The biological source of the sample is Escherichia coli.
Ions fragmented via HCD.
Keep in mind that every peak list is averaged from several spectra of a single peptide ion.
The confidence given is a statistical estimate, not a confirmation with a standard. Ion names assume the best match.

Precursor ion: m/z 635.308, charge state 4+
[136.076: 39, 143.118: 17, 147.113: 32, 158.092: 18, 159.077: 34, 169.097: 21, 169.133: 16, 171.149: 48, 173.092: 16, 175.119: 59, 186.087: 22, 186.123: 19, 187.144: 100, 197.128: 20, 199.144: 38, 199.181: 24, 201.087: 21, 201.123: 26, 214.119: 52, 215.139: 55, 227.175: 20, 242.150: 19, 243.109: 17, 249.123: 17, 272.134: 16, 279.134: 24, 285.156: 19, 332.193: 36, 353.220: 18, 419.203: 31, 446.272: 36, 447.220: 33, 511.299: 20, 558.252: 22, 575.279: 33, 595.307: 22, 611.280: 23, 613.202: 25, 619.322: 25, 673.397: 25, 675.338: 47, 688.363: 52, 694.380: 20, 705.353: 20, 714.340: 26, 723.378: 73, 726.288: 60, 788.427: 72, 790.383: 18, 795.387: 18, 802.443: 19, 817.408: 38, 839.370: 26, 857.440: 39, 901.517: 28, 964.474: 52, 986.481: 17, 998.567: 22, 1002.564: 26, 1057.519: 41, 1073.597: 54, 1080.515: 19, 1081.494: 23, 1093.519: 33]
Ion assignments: 147.113 is y1, 332.193 is y3, 447.220 is y4, 575.279 is y5, 688.363 is y6, 817.408 is y7, 964.474 is y8, 1093.519 is y9, 186.087 is b2, 558.252 is y5-NH3, 158.092 is a2
Possible sequences:
1. QGN[Deamidated]GFKTLAEGQNVEFEIQDGQK 80%
2. QGNGFKTLAEGQN[Deamidated]VEFEIQDGQK 10%
Protein: Cold shock-like protein CspC (cspC, P0A9Y6)
Protein's organism: Escherichia coli